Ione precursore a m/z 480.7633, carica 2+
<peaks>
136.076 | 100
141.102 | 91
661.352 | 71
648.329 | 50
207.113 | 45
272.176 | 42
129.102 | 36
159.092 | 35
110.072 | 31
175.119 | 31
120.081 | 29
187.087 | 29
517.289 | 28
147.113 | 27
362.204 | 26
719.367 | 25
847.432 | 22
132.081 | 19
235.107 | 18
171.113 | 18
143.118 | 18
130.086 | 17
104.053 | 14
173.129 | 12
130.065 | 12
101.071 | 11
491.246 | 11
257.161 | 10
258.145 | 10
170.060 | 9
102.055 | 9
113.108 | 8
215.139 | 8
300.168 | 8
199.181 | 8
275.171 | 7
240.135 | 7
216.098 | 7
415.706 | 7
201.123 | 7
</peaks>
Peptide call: LWGLESQK
Assignment confidence: 99%
Alternative assignments: nothing close
Formula: C44H69N11O13
Precursor mass error: +4.6 ppm
Intensity explained: 36%
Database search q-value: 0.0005
Order not fixed by the main ion series: G3-L4
Annotation:
147.113 → y1
275.171 → y2
362.204 → y3
491.246 → y4
661.352 → y6
847.432 → y7
300.168 → b2
129.102 → y1-H2O
130.086 → y1-NH3
257.161 → y2-H2O
258.145 → y2-NH3
415.706 → y7-NH3²⁺
272.176 → a2
101.071 → immonium Q
102.055 → immonium E
159.092 → immonium W

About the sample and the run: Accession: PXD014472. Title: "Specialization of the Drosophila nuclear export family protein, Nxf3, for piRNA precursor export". Sample source (organism): Drosophila melanogaster. Experimental condition: strain: w1118; material: ovary; genotype: wild type (control); time: 3-5 days old; treatment: Nxf3 immunoprecipitation; extract: anti-Nxf3 immunoprecipitate, on-bead trypsin digest. Peptides were generated by digestion with trypsin. Instrument used: Q Exactive HF. Fragmentation used: HCD.